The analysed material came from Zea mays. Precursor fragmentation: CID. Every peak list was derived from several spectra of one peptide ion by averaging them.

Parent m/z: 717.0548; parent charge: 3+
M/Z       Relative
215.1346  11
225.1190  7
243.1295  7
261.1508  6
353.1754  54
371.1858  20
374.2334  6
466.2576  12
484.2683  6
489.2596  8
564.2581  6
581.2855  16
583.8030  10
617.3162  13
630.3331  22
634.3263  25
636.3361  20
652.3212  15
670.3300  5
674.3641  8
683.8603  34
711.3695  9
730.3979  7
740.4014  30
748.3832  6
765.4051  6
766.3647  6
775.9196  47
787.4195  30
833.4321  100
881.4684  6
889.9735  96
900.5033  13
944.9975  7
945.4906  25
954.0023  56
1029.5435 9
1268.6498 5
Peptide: ELQLDALVTHELGLQDINK - 99%
Elemental formula: C94H157N25O32; Theoretical neutral mass: 2148.1426 Da; Intensity explained: 93%; Backbone bonds with an ion: 16 of 18; Residues whose order the peaks leave open: E1-L2, N18-K19
Marked peaks: a2+ = 215.1346, b2-H2O+ = 225.1190, b2+ = 243.1295, y2+ = 261.1508, b3-H2O+ = 353.1754, b3+ = 371.1858, y3+ = 374.2334, b4-H2O+ = 466.2576, b4+ = 484.2683, y4+ = 489.2596, b5-H2O+ = 581.2855, y10++ = 583.8030, y5+ = 617.3162, y11++ = 634.3263, y17+++ = 636.3361, b6-H2O+ = 652.3212, b6+ = 670.3300, y12++ = 683.8603, p-NH3+++ = 711.3695, y6+ = 730.3979, y13++ = 740.4014, b7-H2O+ = 765.4051, y14++ = 775.9196, y7+ = 787.4195, y15++ = 833.4321, y16-NH3++ = 881.4684, y16++ = 889.9735, y8+ = 900.5033, b17++ = 944.9975, y17-NH3++ = 945.4906, y17++ = 954.0023, y9+ = 1029.5435